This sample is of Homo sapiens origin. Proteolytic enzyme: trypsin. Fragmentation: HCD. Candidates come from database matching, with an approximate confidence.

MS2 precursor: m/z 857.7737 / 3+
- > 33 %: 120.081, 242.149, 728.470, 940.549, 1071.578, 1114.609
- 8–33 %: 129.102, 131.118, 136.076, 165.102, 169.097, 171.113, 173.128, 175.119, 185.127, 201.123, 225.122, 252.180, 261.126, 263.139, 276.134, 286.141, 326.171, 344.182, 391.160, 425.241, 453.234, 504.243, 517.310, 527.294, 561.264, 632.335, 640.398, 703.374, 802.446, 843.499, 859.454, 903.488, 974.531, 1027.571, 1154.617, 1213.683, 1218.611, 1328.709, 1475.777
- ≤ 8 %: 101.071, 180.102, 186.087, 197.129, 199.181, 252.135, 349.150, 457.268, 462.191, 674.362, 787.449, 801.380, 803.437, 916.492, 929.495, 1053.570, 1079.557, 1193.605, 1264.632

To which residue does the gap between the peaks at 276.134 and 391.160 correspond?
The gap amounts to 115.026; the matching residue is aspartate (D) at residue mass 115.027.

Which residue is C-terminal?
R, that is, arginine.

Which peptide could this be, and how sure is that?
FQDAVLANSFFIM[Oxidation]PATVADATAVR
ID confidence: very strong

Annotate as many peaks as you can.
[(101.071, "immonium Q"), (120.081, "immonium F"), (169.097, "int. PA"), (171.113, "int. AV"), (173.128, "int. TV-CO"), (175.119, "y1"), (185.127, "int. LA"), (186.087, "int. AN"), (201.123, "int. TV"), (261.126, "int. IM[Oxidation]"), (276.134, "b2"), (286.141, "int. DAV"), (349.150, "int. NSF"), (391.160, "b3"), (462.191, "b4"), (517.310, "y5"), (527.294, "y11-H2O^2+"), (561.264, "b5"), (632.335, "y6"), (703.374, "y7"), (802.446, "y8"), (903.488, "y9"), (974.531, "y10"), (1053.570, "y11-H2O"), (1071.578, "y11"), (1154.617, "y12-CH4SO"), (1218.611, "y12")]

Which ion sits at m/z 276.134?
mz=276.134; ion=b2; description=the first 2 residues (FQ), charge 1+

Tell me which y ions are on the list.
y1, y5, y6, y7, y8, y9, y10, y11 and y12.